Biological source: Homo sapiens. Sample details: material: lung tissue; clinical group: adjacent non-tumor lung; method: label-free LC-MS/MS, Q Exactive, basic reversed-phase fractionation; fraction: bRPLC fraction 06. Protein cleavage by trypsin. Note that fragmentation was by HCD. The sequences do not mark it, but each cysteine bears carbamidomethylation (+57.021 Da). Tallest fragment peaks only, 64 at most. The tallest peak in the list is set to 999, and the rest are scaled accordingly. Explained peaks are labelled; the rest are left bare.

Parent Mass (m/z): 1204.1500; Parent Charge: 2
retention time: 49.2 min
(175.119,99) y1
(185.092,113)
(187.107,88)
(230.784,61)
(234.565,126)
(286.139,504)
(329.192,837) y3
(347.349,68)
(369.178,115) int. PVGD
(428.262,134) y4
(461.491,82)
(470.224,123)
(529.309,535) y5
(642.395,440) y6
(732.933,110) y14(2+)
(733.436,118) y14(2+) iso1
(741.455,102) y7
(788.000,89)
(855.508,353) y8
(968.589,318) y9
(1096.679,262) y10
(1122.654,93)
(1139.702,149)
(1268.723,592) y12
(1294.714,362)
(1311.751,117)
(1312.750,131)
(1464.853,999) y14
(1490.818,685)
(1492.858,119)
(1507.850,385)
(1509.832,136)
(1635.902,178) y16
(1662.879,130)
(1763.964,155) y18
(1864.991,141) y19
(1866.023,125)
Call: (+43.01)-ADVLTTGAGNPVGDKLNVITVGPR
Assignment confidence: almost certain, 99%
Mods: carbamylation on the N-terminus; Mass error: -0.5 ppm; Bond coverage: 14 of 23; Protein match: Catalase (CAT, P04040); Location: 24-47; Taxon: Homo sapiens; Precursor neutral mass: 2406.285 Da